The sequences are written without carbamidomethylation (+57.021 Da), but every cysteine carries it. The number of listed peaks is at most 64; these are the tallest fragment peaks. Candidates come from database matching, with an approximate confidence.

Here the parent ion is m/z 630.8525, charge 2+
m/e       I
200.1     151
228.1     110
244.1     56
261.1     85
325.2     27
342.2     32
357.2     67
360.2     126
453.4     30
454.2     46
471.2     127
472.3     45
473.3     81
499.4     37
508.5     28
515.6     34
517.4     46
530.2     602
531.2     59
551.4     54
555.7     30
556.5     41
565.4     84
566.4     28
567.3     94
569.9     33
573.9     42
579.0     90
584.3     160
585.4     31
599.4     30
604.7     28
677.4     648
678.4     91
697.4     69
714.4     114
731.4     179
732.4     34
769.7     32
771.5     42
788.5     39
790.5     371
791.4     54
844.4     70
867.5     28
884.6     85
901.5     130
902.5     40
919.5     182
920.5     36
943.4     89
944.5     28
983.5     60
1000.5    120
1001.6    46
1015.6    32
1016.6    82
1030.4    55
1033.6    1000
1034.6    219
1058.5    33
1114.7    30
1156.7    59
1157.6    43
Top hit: NINELFGLVNK (confidence 0.99)
Modifications: none; Formula: C57H93N15O17; Calculated monoisotopic mass: 1259.6874 Da; Precursor mass error: +2.4 ppm; Source protein: DNA polymerase III subunit gamma/tau (dnaX, Q601S8); Location: 242-252; Precursor neutral mass: 1259.690 Da
Fragment ions: 200.1 (a2), 228.1 (b2), 244.1 (y2-NH3), 261.1 (y2), 325.2 (b3-NH3), 360.2 (y3), 454.2 (b4-NH3), 471.2 (b4), 472.3 (b4 M+1), 473.3 (y4), 517.4 (y9++), 530.2 (y5), 531.2 (y5 M+1), 567.3 (b5-NH3), 573.9 (y10++), 584.3 (b5), 585.4 (b5 M+1), 677.4 (y6), 678.4 (y6 M+1), 714.4 (b6-NH3), 731.4 (b6), 732.4 (b6 M+1), 788.5 (b7), 790.5 (y7), 791.4 (y7 M+1), 901.5 (b8), 919.5 (y8), 920.5 (y8 M+1), 983.5 (b9-NH3), 1000.5 (b9), 1001.6 (b9 M+1), 1015.6 (y9-H2O), 1016.6 (y9-NH3), 1033.6 (y9), 1034.6 (y9 M+1), 1114.7 (b10)

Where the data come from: Species listed for the study: Mesomycoplasma hyopneumoniae 232 and Mycoplasma feriruminatoris. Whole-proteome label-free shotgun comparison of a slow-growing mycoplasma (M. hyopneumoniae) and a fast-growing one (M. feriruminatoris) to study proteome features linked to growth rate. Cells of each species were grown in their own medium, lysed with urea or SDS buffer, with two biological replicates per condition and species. The sample: strain: 232; material: cells; medium: Hayflick medium without glucose with 0.5% sodium pyruvate; time: 48 h growth. For digestion, trypsin was used. Mass spectrometer LTQ Orbitrap Velos, fragmentation CID. Low-resolution MS/MS; allow 0.5 m/z on fragment masses.